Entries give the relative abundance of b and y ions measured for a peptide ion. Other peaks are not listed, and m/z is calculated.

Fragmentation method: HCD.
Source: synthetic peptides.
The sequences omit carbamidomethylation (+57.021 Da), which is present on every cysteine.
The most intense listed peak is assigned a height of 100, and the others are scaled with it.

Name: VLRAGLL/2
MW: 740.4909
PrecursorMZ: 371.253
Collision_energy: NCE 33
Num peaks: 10
132.1019 66 y1
213.1598 5 b2
245.1860 5 y2
249.1634 2 b5(2+)
369.2609 18 b3
440.2980 5 b4
497.3195 91 b5
529.3456 80 y5
610.4035 72 b6
642.4297 100 y6

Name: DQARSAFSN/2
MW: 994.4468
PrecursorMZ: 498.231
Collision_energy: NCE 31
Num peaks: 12
133.0608 100 y1
220.0928 59 y2
244.0928 21 b2
367.1612 5 y3
432.2039 3 b8(2+)
471.2310 11 b4
558.2631 7 b5
629.3002 44 b6
681.3315 7 y6
752.3686 29 y7
776.3686 75 b7
863.4006 46 b8

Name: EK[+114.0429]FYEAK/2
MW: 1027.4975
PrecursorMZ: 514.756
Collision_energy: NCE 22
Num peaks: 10
147.1128 30 y1
218.1499 100 y2
347.1925 27 y3
372.1878 26 b2
450.2347 27 y6(2+)
510.2558 33 y4
657.3243 89 y5
811.3621 35 b5
882.3992 9 b6
899.4622 8 y6

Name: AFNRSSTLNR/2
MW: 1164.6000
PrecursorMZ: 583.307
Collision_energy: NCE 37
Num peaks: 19
175.1190 96 y1
219.1128 33 b2
289.1619 16 y2
332.1641 1 b6(2+)
333.1557 5 b3
382.6879 1 b7(2+)
402.2459 11 y3
417.2330 9 y7(2+)
474.2545 10 y8(2+)
489.2568 22 b4
503.2936 16 y4
547.7887 8 y9(2+)
576.2889 7 b5
590.3256 40 y5
663.3209 10 b6
677.3577 100 y6
764.3686 44 b7
877.4526 30 b8
991.4955 41 b9

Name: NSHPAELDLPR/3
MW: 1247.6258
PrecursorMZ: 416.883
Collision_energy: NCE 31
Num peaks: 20
136.5895 3 y2(2+)
175.1190 38 y1
193.1315 2 y3(2+)
254.1192 1 b5(2+)
272.1717 79 y2
318.6404 2 b6(2+)
339.1411 25 b3
375.1825 2 b7(2+)
385.2558 80 y3
436.1939 3 b4
455.7533 3 y8(2+)
500.2827 100 y4
507.2310 14 b5
613.3668 24 y5
636.2736 35 b6
742.4094 6 y6
749.3577 2 b7
813.4465 4 y7
864.3846 7 b8
910.4993 17 y8

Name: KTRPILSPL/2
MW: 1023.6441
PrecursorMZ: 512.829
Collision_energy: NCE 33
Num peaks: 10
229.1547 100 y2
316.1867 13 y3
355.2396 2 b6(2+)
386.2510 7 b3
398.7556 3 b7(2+)
447.2820 7 b8(2+)
596.3879 5 b5
709.4719 18 b6
796.5040 43 b7
896.5564 6 y8

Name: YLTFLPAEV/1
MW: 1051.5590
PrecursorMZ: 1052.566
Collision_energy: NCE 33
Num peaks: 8
247.1288 17 y2
277.1547 58 b2
318.1660 13 y3
378.2024 48 b3
415.2187 100 y4
525.2708 18 b4
528.3028 15 y5
638.3548 5 b5

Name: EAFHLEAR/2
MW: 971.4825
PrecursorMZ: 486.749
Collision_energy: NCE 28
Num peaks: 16
175.1190 10 y1
201.0870 23 b2
246.1561 51 y2
313.1745 100 y5(2+)
348.1554 2 b3
375.1987 38 y3
386.7086 77 y6(2+)
422.2272 34 y7(2+)
485.2143 14 b4
488.2827 96 y4
598.2984 8 b5
625.3416 67 y5
727.3409 11 b6
772.4100 31 y6
798.3781 3 b7
843.4471 3 y7

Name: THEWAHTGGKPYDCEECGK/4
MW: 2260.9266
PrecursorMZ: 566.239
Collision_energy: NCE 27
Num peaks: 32
147.1128 10 y1
204.1343 6 y2
239.1139 72 b2
364.1649 11 y3
368.1565 8 b3
381.6695 34 b6(2+)
432.1934 15 b7(2+)
455.8827 8 b12(3+)
493.2075 9 y4
494.2250 13 b13(3+)
546.5609 17 y14(3+)
553.2623 8 b10(2+)
554.2358 5 b4
570.2400 8 y15(3+)
579.2155 21 y9(2+)
622.2501 6 y5
625.2729 27 b5
632.2664 17 y16(3+)
633.5969 14 b16(3+)
671.7737 5 y11(2+)
675.2806 100 y17(3+)
683.3204 8 b12(2+)
700.2845 48 y12(2+)
720.9669 15 y18(3+)
750.8083 95 y13(2+)
762.3318 10 b6
782.2808 20 y6
819.3378 14 y14(2+)
854.8563 6 y15(2+)
897.3077 16 y7
1060.3710 5 y8
1157.4238 21 y9

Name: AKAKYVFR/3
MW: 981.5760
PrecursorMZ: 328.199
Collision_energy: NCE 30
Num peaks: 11
175.1190 100 y1
200.1394 22 b2
271.1765 5 b3
322.1874 51 y2
356.7107 10 y5(2+)
392.2292 5 y6(2+)
421.2558 44 y3
456.2767 7 y7(2+)
584.3191 62 y4
712.4141 12 y5
783.4512 14 y6